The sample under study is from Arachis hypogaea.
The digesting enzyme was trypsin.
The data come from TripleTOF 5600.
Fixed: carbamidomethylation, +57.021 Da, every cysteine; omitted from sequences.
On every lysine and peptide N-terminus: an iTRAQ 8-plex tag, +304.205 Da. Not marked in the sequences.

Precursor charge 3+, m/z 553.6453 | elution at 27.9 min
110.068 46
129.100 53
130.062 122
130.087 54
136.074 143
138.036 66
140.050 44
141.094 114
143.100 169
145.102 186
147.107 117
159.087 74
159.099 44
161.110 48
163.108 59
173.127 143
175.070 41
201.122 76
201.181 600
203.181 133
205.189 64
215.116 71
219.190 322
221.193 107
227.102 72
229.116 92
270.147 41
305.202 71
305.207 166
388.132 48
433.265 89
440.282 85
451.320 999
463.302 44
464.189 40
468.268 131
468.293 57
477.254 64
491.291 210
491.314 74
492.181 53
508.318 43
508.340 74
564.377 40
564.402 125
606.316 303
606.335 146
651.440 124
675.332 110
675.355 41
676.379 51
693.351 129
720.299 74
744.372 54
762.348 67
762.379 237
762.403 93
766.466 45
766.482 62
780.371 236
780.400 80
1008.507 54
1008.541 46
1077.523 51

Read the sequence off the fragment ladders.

Taking the precursor at m/z 553.6453 with its charge of 3+, we get a neutral mass of 1657.914 Da.

Series: y; read from: C-terminus; start: water plus a proton (19.018):
y1 451.320: +432.302 = K(+304.21)
y2 564.402: +113.082 = L/I
y3 651.440: +87.038 = S
y4 766.466: +115.026 = D
Whole peptide (MH+) minus the last y ion: 892.46 = a gap that this step does not resolve

b ladder, read from the N-terminal end, beginning with a proton (1.007):
b1 491.291: +490.284 = W with the terminal +304.21
b2 606.316: +115.025 = D
b3 693.351: +87.035 = S
b4 780.371: +87.020 = S

Joining the ladders at b 780.371 and y 766.466: 113.09 = L/I

The spectrum is assigned to WDSSLDSLK, calculated mass 1657.914 Da. The mass differences alone cannot distinguish L from I.

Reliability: near certain
Fragment annotation:
| m/z | ion |
|---|---|
| 440.282 | y5²⁺ |
| 451.320 | y1 |
| 463.302 | a1 |
| 491.291 | b1 |
| 564.402 | y2 |
| 606.316 | b2 |
| 651.440 | y3 |
| 675.332 | b3-H2O |
| 693.351 | b3 |
| 762.379 | b4-H2O |
| 766.466 | y4 |
| 780.371 | b4 |
| 1008.507 | b6 |
| 1077.523 | b7-H2O |